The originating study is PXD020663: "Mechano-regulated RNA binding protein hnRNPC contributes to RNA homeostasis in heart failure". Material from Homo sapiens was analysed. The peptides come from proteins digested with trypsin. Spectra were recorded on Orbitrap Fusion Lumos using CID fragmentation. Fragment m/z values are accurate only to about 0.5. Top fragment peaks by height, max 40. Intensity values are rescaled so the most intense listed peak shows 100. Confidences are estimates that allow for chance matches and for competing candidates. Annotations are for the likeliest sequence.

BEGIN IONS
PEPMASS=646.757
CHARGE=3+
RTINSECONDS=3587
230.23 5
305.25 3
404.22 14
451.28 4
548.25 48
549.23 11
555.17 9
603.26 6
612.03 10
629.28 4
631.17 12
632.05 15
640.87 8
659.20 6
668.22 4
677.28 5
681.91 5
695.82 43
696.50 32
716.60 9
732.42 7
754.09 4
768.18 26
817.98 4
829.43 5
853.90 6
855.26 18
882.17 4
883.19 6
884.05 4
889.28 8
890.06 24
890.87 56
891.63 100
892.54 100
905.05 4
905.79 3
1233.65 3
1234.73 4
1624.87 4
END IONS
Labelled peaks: y2+ 548.25; b7++ 695.82; y8++ 768.18; b1+ 404.22; b6++ 631.17; y2+ isotope 549.23; y5++ 612.03; y4++ 555.17; prec-H2O+++ 640.87; y7++ 732.42; b3+ 603.26; y3+ 677.28; b5+ 829.43; y1+ 451.28; y6++ 668.22
Call: (tmtpro)-VAQILK(tmtpro)EPK(tmtpro) (prob. 99%)
Chemical formula: C71[13C]21H159N15[15N]6O22 | Bonds covered: 8 of 8 | Protein's organism: Homo sapiens | Observed mass: 1937.249 Da | Residues whose order the peaks leave open: none